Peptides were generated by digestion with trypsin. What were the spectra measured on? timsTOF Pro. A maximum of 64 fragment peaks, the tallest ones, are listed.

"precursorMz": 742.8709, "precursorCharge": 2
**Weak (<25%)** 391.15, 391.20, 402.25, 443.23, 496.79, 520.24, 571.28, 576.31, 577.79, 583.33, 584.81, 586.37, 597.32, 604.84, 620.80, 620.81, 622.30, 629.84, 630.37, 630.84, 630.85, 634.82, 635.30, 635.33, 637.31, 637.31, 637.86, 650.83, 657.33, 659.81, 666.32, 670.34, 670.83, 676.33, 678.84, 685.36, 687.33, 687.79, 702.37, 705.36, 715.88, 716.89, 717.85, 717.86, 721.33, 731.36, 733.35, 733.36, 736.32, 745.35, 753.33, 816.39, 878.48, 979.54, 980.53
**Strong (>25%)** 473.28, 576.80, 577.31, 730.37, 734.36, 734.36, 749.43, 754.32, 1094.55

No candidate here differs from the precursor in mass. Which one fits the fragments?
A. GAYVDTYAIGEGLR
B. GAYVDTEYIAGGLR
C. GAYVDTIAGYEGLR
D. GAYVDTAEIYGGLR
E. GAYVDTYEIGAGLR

B
Matches among the b and y ions: 6 for A, 11 for B, 6 for C, 7 for D and 8 for E.

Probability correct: 99%
Explained peaks: b4 at 391.20; y4 at 402.25; y5 at 473.28; y6 at 586.37; y11++ at 597.32; y12-NH3++ at 670.34; y12++ at 678.84; y13-H2O++ at 705.36; parent-NH3++ at 734.36; b7 at 736.32; y7 at 749.43; y8 at 878.48; y9 at 979.54; y10 at 1094.55